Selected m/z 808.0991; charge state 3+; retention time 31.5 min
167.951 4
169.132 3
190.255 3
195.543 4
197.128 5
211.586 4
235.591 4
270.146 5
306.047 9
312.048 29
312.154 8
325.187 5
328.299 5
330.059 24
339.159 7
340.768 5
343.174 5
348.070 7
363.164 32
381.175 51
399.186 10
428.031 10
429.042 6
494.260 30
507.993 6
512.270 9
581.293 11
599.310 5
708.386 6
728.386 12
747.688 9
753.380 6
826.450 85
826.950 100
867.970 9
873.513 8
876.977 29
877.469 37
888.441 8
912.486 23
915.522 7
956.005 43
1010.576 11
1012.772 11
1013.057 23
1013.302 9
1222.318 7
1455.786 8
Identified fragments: 873.513 (y8), 1010.576 (y9 +H), 1455.786 (y14), 728.386 (y14 2+), 826.450 (y16 2+ +PV), 876.977 (y17 2+ +T), 912.486 (y18 2+ +A), 956.005 (y19 2+ +S), 312.154 (b3 +[Gln->pyro-Glu]-QLS), 399.186 (b4 +S), 512.270 (b5 +L), 599.310 (b6 +S), 867.970 (y17-H2O 2+), 381.175 (b4-H2O), 494.260 (b5-H2O), 581.293 (b6-H2O), 753.380 (b8-H2O), 197.128 (a2), 270.146 (int(ATP)), 325.187 (int(PVGA)), 826.950 (y16 2+ isotope)
Rank 1: [Gln->pyro-Glu]-QLSSLSATPVGASMVHDLVAATRK (good)
Calculated mass: 2421.2686 Da
Share of listed intensity explained: 63%
Bond coverage: 9 of 23
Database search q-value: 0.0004
Source protein: Uncharacterized protein (CCNA_03941, A0A0H3IZC6)
Order taken from the database: Q1-S3, P9-V10, G11-V15, D17-K24

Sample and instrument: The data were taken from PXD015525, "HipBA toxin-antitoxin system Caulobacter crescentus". Organism: Caulobacter vibrioides NA1000. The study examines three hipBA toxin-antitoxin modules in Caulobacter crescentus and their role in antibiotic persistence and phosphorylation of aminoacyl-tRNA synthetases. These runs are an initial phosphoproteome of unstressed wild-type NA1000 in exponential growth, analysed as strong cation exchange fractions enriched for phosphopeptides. Sample conditions: strain: NA1000; material: cells; genotype: wild type; time: exponential phase; medium: PYE; extract: SCX fraction, IMAC phosphopeptide enrichment. The peptides result from digestion with trypsin. Which instrument and fragmentation? Q Exactive and HCD.